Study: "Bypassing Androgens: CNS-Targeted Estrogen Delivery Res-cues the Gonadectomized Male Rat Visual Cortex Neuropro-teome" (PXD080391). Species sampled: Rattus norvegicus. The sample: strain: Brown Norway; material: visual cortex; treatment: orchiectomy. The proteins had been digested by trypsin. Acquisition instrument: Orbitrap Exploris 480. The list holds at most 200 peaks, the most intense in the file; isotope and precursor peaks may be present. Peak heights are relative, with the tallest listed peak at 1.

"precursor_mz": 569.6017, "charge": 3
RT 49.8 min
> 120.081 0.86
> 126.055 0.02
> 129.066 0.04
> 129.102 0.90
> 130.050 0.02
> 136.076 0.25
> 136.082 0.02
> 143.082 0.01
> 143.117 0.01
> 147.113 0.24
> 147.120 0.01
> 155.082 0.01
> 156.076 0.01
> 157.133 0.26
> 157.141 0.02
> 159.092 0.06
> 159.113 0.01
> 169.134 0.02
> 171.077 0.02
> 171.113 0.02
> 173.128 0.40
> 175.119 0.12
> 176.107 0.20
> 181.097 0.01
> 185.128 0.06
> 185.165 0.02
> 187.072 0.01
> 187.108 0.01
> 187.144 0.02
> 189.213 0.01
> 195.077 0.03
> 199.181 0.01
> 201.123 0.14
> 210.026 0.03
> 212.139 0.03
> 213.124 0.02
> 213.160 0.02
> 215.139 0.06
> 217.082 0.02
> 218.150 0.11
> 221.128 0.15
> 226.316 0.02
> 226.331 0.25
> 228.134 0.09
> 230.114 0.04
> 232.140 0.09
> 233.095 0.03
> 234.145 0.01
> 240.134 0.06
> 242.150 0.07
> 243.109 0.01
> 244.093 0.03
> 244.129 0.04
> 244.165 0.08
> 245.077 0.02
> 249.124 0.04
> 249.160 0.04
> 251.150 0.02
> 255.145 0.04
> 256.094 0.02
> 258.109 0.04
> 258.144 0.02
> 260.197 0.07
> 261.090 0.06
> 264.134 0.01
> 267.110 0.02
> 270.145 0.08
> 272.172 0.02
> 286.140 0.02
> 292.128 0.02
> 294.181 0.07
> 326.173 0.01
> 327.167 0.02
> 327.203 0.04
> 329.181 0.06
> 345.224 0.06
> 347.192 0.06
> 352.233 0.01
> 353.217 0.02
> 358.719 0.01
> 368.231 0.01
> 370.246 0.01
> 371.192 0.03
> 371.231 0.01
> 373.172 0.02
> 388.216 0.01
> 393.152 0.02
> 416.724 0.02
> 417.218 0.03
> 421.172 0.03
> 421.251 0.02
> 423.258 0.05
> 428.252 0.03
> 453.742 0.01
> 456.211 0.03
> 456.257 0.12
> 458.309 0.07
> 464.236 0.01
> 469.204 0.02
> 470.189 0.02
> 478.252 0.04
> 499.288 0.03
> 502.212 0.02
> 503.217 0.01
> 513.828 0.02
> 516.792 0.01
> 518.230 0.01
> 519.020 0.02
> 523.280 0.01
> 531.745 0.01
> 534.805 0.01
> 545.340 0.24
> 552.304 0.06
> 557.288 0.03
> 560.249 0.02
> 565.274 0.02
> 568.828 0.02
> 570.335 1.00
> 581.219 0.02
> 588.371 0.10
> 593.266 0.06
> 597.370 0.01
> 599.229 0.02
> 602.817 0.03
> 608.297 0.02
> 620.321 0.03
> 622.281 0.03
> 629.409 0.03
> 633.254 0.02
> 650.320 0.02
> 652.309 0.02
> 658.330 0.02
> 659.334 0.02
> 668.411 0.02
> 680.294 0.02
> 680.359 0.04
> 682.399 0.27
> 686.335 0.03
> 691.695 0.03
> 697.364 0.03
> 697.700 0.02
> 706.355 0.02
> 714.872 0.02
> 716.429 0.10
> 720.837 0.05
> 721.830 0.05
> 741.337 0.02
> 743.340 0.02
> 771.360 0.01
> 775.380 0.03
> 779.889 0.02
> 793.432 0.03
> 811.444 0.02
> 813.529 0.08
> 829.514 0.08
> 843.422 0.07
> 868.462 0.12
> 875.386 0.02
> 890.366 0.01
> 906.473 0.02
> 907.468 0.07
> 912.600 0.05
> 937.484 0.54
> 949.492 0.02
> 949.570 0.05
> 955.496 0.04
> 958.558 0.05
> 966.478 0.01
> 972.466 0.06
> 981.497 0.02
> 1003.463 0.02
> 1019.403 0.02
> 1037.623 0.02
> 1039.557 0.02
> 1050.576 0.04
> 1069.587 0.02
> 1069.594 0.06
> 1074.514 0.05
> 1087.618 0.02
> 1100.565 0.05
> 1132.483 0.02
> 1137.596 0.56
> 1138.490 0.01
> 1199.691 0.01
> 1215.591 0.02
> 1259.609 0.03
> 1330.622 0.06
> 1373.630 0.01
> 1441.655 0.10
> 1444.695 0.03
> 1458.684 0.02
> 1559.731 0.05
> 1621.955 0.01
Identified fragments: 147.113 -> y1; 260.197 -> y2; 423.258 -> y3; 552.304 -> y4; 680.359 -> y5; 843.422 -> y6; 972.466 -> y7; 1100.565 -> y8; 1215.591 -> y9; 608.297 -> y9 2+; 1330.622 -> y10; 1458.684 -> y11; 1559.731 -> y12; 249.124 -> b2; 129.102 -> y1-H2O; 1441.655 -> y11-NH3; 720.837 -> y11-H2O 2+; 771.360 -> y12-H2O 2+; 221.128 -> a2; 373.172 -> int(DKE); 421.172 -> int(EYQ); 120.081 -> imm(F); 136.076 -> imm(Y)
Sequences that fit:
* FTQDDKEYQEYLK (0.99)
Formula: C77H111N17O27
Calculated mass: 1705.7835 Da
Precursor error: -0.2 ppm
Intensity explained: 27%
Backbone bonds with an ion: 12 of 12
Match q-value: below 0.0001
Neutral mass: 1705.783 Da
Order not shown by the fragments: none
Probably mixed in: LNVLANVIRK (2+, m/z 570.37): 228.134 -> b2; 327.203 -> b3; 629.409 -> y5; 813.529 -> y7; 912.600 -> y8